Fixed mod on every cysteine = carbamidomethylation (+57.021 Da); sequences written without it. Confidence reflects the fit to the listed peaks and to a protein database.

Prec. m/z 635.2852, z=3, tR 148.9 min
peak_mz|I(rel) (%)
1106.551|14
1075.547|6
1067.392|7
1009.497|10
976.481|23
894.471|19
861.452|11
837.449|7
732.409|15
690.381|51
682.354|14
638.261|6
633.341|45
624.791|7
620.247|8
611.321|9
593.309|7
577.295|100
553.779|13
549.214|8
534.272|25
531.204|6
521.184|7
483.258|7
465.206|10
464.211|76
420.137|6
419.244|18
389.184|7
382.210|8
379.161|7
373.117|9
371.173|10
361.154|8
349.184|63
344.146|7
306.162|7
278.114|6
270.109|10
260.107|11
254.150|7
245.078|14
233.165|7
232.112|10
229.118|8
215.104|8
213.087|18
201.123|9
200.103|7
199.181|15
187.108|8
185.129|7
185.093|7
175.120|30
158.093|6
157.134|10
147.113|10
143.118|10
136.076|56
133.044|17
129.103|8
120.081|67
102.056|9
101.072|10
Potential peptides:
1) GGYTCVCPDGFLLDSSR	firm
PTMs: only the fixed ones
Precursor error: +5.1 ppm
Matched intensity: 63%
Protein: Latent-transforming growth factor beta-binding protein 4 (LTBP4, Q8N2S1)
Protein positions: 377-393
Species: Homo sapiens
Order taken from the database: G1-Y3, C5-V6
Fragment matches:
577.295,y5
464.211,y4
120.081,F immonium
349.184,y3
136.076,Y immonium
690.381,y6
175.120,y1
894.471,y8
213.087,int. PD
133.044,C(cam) immonium
1106.551,y10
553.779,y10++
260.107,b3-H2O
270.109,int. PDG
1009.497,y9
201.123,int. LD-CO
373.117,int. CPD
620.247,b6-H2O
361.154,b4-H2O
229.118,int. LD
521.184,b5-H2O
1067.392,b10
185.093,int. PD-CO
379.161,b4
837.449,y7
624.791,y11-H2O++
278.114,b3
638.261,b6
420.137,int. CVC
158.093,y1-NH3

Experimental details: The sample analysed here came from Homo sapiens. Conditions of this sample: material: colorectal tissue, microdissected cells (FFPE); clinical group: adenoma. The enzyme used for digestion was trypsin. Fragmentation used: HCD.